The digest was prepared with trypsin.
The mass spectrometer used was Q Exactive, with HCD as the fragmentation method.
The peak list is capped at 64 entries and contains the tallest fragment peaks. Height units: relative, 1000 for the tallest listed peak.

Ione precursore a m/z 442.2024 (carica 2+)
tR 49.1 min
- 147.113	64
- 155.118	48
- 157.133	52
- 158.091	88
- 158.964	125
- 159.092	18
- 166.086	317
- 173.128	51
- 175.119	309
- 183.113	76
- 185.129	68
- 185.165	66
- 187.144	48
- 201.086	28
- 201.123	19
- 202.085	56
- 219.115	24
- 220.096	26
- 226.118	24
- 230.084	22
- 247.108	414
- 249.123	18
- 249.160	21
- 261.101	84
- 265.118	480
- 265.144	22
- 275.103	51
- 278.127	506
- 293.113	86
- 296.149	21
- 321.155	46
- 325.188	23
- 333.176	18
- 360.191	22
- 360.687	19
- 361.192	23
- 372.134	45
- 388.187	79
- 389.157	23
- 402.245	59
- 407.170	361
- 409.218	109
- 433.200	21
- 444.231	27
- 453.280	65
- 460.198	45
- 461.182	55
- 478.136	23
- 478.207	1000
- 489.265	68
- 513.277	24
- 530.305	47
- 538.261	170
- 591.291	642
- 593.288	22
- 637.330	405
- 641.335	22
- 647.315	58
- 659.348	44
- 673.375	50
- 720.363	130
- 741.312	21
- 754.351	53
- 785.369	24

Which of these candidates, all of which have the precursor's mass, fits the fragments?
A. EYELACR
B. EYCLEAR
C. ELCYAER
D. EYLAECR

D, EYLAECR. Matches among the b and y ions: 6 for A, 5 for B, 3 for C and 8 for D.

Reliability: very strong, 99%
Peaks accounted for:
ion	m/z
internal-LA-CO	157.133
y1-NH3	158.091
y1	175.119
internal-LA	185.129
internal-AE	201.086
y2-NH3	261.101
a2	265.118
b2-H2O	275.103
y2	278.127
b2	293.113
y5++	296.149
b3-H2O	388.187
y3-H2O	389.157
y3	407.170
parent-H2O++	433.200
y4-H2O	460.198
y4-NH3	461.182
y4	478.207
y5	591.291
y6	754.351